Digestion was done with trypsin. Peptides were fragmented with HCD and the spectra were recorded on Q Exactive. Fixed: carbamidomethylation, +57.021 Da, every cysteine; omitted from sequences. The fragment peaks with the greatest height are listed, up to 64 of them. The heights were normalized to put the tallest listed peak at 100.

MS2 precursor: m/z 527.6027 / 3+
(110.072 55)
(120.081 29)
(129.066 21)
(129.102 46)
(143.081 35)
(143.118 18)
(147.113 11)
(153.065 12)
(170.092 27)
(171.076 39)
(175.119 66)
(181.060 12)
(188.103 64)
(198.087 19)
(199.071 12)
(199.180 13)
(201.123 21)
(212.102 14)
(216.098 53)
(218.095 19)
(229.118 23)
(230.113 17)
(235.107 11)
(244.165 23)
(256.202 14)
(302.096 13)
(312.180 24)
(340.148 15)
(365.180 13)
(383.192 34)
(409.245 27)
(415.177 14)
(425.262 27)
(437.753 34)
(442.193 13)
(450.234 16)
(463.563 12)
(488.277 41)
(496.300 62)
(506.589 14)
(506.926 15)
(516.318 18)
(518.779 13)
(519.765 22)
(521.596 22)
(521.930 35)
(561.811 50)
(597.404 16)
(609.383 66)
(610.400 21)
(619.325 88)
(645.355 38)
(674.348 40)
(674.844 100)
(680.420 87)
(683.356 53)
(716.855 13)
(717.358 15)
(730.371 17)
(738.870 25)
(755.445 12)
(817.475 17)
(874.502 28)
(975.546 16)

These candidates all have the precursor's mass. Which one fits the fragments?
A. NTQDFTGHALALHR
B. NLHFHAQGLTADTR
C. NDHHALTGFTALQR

A: NTQDFTGHALALHR.

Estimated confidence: 99%
Peak identities:
- imm H, 110.07
- imm F, 120.08
- y1, 175.12
- a2, 188.10
- b2-H2O, 198.09
- b2-NH3, 199.07
- internal TQ-H2O, 212.10
- b2, 216.10
- internal TQ, 230.11
- y2, 312.18
- y7 2+, 409.25
- y3, 425.26
- y8 2+, 437.75
- b8-H2O 2+, 442.19
- y9 2+, 488.28
- y4, 496.30
- precursor-H2O 3+, 521.60
- precursor-NH3 3+, 521.93
- y10 2+, 561.81
- y5, 609.38
- y11 2+, 619.33
- y12-H2O 2+, 674.35
- y12-NH3 2+, 674.84
- y6, 680.42
- y12 2+, 683.36
- y7, 817.48
- y8, 874.50
- y9, 975.55